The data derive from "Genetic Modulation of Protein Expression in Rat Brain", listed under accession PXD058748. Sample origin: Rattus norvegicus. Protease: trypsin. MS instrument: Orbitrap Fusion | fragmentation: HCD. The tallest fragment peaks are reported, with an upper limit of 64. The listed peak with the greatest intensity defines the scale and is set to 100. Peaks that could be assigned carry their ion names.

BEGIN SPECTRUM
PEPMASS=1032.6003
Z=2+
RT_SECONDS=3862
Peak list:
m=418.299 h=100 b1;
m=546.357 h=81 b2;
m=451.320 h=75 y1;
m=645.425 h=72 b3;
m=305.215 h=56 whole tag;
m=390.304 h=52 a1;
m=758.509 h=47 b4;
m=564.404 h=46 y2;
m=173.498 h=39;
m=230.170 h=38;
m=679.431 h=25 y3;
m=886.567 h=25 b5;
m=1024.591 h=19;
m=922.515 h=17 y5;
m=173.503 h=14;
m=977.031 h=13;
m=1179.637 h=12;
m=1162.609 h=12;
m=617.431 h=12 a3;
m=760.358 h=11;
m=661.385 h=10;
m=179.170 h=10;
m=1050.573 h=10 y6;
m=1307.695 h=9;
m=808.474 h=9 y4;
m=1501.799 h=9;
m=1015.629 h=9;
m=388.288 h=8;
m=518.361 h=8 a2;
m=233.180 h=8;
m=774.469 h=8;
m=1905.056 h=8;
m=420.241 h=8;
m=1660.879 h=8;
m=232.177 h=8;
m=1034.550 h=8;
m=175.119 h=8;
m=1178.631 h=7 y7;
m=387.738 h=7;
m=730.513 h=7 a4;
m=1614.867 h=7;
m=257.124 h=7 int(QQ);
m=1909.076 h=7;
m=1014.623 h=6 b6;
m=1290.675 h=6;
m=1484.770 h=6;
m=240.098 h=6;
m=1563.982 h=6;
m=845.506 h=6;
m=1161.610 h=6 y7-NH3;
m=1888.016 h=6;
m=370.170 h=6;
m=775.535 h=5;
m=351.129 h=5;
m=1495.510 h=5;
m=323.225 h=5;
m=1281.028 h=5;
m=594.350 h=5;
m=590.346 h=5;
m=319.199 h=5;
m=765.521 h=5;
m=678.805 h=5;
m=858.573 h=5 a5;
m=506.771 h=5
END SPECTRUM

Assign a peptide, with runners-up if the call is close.
[+304.2071]-IQVLQQQNEDLK[+304.2071]
Est. probability: 99%

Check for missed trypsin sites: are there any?
Missed sites: 0.